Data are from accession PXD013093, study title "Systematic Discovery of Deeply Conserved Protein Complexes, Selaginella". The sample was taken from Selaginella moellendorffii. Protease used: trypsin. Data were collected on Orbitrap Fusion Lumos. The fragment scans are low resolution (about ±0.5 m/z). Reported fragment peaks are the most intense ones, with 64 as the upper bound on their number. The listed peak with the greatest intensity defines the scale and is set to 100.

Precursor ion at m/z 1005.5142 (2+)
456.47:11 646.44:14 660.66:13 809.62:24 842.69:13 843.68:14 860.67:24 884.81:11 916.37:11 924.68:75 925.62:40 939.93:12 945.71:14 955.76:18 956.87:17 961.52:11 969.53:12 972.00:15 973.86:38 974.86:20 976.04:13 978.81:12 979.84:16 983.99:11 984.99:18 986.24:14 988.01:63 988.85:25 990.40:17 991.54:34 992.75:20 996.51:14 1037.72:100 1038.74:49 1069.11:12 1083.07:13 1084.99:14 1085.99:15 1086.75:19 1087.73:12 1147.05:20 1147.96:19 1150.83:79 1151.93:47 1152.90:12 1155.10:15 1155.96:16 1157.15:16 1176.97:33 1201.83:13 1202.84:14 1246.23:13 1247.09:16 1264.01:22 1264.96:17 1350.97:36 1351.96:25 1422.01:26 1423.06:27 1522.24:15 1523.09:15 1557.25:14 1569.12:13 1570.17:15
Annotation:
646.44: y5
809.62: y6
924.68: y7
1037.72: y8
1150.83: y9
1264.01: y10
1350.97: y11
1422.01: y12
1569.12: y13
660.66: b6
860.67: b8
973.86: b9
1086.75: b10
1201.83: b11
842.69: b8-H2O
843.68: b8-NH3
955.76: b9-H2O
925.62: y7 iso1
974.86: b9 iso1
1038.74: y8 iso1
1087.73: b10 iso1
1151.93: y9 iso1
1264.96: y10 iso1
1351.96: y11 iso1
1423.06: y12 iso1
1570.17: y13 iso1
Putative IDs:
  LQEAFASLILDYNELDR 99%
PTMs: none | Monoisotopic mass: 2009.0106 Da | Intensity explained: 55% | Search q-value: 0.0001 | Observed mass: 2009.014 Da